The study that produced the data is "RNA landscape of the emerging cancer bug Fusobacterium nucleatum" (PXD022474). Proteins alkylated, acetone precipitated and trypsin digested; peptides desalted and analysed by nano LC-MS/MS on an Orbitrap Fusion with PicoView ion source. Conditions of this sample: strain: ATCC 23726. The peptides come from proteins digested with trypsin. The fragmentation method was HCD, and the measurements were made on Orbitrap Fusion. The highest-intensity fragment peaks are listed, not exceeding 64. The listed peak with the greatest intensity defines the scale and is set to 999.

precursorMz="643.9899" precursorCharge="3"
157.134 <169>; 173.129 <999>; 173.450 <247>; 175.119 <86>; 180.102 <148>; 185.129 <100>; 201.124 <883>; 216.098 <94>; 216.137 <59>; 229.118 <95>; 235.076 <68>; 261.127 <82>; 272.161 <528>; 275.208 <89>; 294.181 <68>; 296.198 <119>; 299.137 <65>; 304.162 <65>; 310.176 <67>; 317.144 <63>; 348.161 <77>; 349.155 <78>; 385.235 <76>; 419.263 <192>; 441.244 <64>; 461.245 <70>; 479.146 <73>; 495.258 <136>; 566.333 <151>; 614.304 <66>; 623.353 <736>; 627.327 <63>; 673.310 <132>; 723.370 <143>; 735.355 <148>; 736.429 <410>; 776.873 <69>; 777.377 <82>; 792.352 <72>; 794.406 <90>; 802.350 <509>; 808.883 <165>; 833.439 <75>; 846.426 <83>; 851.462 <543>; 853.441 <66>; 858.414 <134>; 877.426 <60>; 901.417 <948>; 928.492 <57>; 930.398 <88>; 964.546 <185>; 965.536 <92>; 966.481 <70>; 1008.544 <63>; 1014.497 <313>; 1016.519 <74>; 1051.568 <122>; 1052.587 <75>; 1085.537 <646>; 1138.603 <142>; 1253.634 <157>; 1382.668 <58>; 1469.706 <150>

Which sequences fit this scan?
ISLM[Oxidation]SEDSSLDIGFGSKK
Estimated probability: 99%
Alternatives: -

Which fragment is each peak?
a2 (173.13), b2 (201.12), internal-LD (229.12), internal-M[Oxidation]S (235.08), internal-LM[Oxidation] (261.13), y2 (275.21), b3-18 (296.20), internal-SLM[Oxidation] (348.16), y4 (419.26), b4 (461.25), internal-M[Oxidation]SED (479.15), y5 (566.33), y6 (623.35), y12^2+ (627.33), y14^2+ (735.36), y7 (736.43), y15-64^2+ (776.87), y15-64^2+ isotope (777.38), b7 (792.35), y15^2+ (808.88), y8-18 (833.44), y8 (851.46), y9 (964.55), y10 (1051.57), y11 (1138.60), y12 (1253.63), y13 (1382.67), y14 (1469.71)

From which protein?
FAD dependent oxidoreductase (fixC, D5REM2), residues 77 to 94.

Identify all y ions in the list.
y2, y4, y5, y6, y7, y8, y9, y10, y11, y12, y13, y14 and y15.

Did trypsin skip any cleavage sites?
1 altogether: after K17.